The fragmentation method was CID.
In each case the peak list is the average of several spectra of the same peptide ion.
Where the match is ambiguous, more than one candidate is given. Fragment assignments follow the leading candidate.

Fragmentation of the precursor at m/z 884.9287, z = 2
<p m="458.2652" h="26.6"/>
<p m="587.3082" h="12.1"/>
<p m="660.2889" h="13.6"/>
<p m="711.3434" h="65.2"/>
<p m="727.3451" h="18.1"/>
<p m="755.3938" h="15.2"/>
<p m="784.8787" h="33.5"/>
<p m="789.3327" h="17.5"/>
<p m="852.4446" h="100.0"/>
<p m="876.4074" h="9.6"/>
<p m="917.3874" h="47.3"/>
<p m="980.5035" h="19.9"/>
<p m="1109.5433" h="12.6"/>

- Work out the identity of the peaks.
  458.2652 → y4
587.3082 → y5
755.3938 → y7
852.4446 → y8
980.5035 → y9
1109.5433 → y10
711.3434 → y13(2+)
784.8787 → y14(2+)
660.2889 → b6
789.3327 → b7
917.3874 → b8
876.4074 → precursor-NH3(2+)

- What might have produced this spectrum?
  AEFPSQEQPPAEPVSR (0.99)